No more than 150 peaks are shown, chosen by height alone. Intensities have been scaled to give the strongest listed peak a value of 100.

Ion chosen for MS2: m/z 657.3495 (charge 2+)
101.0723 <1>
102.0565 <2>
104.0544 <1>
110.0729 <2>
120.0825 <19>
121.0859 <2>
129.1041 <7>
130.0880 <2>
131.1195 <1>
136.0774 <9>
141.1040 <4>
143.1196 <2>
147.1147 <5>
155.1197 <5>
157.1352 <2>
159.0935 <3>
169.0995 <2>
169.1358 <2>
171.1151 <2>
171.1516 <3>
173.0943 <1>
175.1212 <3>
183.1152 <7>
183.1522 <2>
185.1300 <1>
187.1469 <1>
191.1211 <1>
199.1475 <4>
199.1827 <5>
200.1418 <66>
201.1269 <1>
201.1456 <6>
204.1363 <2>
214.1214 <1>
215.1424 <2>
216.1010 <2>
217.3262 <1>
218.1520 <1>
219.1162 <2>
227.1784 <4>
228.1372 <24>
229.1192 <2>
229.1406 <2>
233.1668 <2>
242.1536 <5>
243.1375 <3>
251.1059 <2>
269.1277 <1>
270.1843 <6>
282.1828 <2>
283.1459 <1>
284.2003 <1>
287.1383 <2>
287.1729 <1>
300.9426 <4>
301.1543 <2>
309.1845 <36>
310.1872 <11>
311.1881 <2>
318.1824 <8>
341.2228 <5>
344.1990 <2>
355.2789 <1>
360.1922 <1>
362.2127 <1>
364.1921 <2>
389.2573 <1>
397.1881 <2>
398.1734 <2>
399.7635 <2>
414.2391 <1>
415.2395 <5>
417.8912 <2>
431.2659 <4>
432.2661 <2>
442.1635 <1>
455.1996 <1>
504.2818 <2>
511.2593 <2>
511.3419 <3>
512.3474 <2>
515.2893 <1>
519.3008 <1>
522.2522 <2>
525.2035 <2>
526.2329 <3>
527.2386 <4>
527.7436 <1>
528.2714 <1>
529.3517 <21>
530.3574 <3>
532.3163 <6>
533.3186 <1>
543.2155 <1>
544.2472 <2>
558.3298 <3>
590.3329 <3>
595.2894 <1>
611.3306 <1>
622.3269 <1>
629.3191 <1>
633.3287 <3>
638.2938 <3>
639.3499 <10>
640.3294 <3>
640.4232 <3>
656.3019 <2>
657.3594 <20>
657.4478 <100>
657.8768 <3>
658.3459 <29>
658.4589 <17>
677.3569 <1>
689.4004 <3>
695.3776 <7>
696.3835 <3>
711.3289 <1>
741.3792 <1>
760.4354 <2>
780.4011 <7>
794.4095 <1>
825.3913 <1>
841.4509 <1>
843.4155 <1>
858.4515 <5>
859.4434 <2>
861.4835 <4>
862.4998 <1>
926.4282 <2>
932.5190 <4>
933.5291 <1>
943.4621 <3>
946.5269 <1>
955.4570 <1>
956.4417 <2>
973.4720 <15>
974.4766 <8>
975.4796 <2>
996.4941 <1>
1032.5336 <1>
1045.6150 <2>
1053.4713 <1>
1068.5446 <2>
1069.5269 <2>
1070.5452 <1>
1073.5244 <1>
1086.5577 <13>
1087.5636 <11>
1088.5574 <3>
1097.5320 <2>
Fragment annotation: 147.1147 -> y1 +K | 204.1363 -> y2 +G | 318.1824 -> y3 +N | 431.2659 -> y4 +I | 532.3163 -> y5 +T | 695.3776 -> y6 +Y | 858.4515 -> y7 +Y | 973.4720 -> y8 +N[Deamidated] | 1086.5577 -> y9 +L | 228.1372 -> b2 +NI | 341.2228 -> b3 +L | 129.1041 -> y1-H2O | 130.0880 -> y1-NH3 | 301.1543 -> y3-NH3 | 414.2391 -> y4-NH3 | 515.2893 -> y5-NH3 | 955.4570 -> y8-H2O | 956.4417 -> y8-NH3 | 1068.5446 -> y9-H2O | 1069.5269 -> y9-NH3 | 200.1418 -> a2 | 442.1635 -> internal-N[Deamidated]YY | 543.2155 -> internal-N[Deamidated]YYT | 136.0774 -> imm Y | 201.1456 -> a2 iso1 | 229.1406 -> b2 iso1 | 432.2661 -> y4 iso1 | 533.3186 -> y5 iso1 | 696.3835 -> y6 iso1 | 974.4766 -> y8 iso1 | 975.4796 -> y8 iso2 | 1087.5636 -> y9 iso1 | 1088.5574 -> y9 iso2
Peptide: NILN[Deamidated]YYTINGK, 99%
Mods: deamidation on N4 | Chemical formula: C60H92N14O19 | Bonds covered: 9 of 10 | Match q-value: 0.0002

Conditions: Sample details: material: bacterial cells; medium: meat simulation medium; time: exponential growth phase. The protease used was trypsin. Instrument = Q Exactive HF-X; fragmentation = HCD.